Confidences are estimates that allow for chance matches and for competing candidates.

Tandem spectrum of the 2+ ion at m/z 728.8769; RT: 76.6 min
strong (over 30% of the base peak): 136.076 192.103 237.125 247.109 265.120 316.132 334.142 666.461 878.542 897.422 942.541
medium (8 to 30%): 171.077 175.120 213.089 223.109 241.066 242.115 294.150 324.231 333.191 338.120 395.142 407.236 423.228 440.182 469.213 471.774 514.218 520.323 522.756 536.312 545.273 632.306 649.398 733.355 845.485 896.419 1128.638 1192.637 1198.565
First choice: YTSYPDPILLM[+15.9949]K, firm
Mods: oxidation on M11
Elemental formula: C68H105N13O20S
Bonds covered: 6 of 11
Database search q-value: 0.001
Protein match: Tumor necrosis factor ligand superfamily member 10 (TNFSF10, P50591)
Species: Homo sapiens
Measured neutral mass: 1455.739 Da
Order not shown by the fragments: Y1-T2, S3-Y4, D6-I8, M11-K12
Fragment annotation:
- y2, 294.15
- y3, 407.24
- y4, 520.32
- y7, 845.49
- y8, 942.54
- y8^2, 471.77
- y10, 1192.64
- b2, 265.12
- y6-CH4SO, 666.46
- y8-CH4SO, 878.54
- y10-CH4SO, 1128.64
- b2-H2O, 247.11
- b3-H2O, 334.14
- a2, 237.13
- int(PD), 213.09
- int(PIL), 324.23
- int(PDPI), 423.23
- int(PDPIL), 536.31
- int(PDPILL), 649.40
- immonium Y, 136.08

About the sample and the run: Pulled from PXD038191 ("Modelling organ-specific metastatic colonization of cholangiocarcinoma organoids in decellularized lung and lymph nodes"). Source species: Homo sapiens. Conditions of this sample: material: decellularized lung tissue. Enzymatic digestion was performed using trypsin. The measurements used Orbitrap Fusion Lumos as the mass spectrometer and HCD for fragmentation.